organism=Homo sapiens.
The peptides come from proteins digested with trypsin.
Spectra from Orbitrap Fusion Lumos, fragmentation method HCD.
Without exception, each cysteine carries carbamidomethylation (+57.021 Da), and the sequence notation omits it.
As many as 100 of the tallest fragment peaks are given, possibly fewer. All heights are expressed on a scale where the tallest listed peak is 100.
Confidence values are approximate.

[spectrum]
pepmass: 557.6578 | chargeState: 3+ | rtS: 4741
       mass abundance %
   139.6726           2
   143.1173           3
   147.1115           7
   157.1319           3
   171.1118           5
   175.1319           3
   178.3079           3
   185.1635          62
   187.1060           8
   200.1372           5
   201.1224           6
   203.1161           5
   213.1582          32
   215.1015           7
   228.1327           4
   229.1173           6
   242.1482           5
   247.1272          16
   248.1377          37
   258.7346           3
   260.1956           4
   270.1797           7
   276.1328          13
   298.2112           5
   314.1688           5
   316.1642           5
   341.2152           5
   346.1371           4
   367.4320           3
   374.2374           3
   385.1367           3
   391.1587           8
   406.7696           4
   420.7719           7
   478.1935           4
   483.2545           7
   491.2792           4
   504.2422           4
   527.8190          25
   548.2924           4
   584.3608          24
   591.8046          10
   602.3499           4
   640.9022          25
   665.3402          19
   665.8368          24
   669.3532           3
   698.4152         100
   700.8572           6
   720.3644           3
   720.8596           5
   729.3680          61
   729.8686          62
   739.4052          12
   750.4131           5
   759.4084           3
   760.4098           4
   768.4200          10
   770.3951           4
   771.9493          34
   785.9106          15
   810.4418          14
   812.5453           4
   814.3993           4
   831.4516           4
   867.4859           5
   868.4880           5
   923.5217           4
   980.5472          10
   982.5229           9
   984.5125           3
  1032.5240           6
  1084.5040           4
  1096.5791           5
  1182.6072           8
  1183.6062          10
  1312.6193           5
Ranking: none found
Neutral mass: 1669.952 Da